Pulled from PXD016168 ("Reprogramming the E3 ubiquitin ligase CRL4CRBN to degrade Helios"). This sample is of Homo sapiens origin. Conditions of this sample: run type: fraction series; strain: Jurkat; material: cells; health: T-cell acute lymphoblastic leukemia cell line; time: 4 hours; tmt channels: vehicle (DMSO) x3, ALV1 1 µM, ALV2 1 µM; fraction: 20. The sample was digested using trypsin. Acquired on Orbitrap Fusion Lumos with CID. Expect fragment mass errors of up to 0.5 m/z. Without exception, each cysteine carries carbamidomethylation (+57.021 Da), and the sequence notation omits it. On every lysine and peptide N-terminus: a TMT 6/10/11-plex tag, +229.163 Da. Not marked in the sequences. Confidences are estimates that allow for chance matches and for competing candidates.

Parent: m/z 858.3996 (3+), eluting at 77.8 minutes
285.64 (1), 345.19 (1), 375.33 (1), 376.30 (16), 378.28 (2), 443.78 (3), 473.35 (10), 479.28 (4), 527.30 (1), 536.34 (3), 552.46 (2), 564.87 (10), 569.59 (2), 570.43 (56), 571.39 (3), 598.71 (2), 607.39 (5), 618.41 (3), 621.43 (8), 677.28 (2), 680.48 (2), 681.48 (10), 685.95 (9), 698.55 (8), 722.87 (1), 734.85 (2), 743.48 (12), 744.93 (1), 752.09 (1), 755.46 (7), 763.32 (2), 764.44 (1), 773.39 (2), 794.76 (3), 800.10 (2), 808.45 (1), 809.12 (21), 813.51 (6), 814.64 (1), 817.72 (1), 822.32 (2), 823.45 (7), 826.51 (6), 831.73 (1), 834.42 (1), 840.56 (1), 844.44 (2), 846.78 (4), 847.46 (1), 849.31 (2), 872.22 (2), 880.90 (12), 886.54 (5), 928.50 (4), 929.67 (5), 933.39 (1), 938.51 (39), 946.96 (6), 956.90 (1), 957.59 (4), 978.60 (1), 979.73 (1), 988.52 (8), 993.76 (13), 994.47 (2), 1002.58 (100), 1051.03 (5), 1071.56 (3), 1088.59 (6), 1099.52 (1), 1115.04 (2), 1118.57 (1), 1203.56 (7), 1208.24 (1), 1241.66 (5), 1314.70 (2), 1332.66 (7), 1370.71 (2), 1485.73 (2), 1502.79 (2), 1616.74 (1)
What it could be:
1. DLCHMANGIEDCDDQPPK (confident, 99%)
Elemental formula: C100[13C]8H171N27[15N]2O37S3; Precursor error: +0.3 ppm; Explained intensity: 82%; Bonds covered: 15 of 17; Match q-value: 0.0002; Protein: Inhibitor of growth protein 2 (ING2, Q9H160); Residues: 162-179; Observed mass: 2572.177 Da
Marked peaks: 376.30 [y1] | 443.78 [b5++] | 473.35 [y2] | 479.28 [b6++] | 536.34 [b7++] | 564.87 [b8++] | 570.43 [y3] | 571.39 [y3 13C] | 618.41 [b3] | 621.43 [b9++] | 680.48 [y4-H2O] | 681.48 [y4-NH3] | 685.95 [b10++] | 698.55 [y4] | 743.48 [b11++] | 755.46 [b4] | 800.10 [y12-H2O++] | 809.12 [y12++] | 813.51 [y5] | 814.64 [y5 13C] | 823.45 [b12++] | 844.44 [y13++] | 880.90 [b13++] | 886.54 [b5] | 928.50 [y6] | 938.51 [b14++] | 957.59 [b6] | 993.76 [b15-H2O++ or b15-NH3++] | 1002.58 [b15++] | 1051.03 [b16++] | 1088.59 [y7] | 1203.56 [y8] | 1241.66 [b9] | 1314.70 [y9-H2O] | 1332.66 [y9] | 1370.71 [b10] | 1485.73 [b11] | 1502.79 [y11]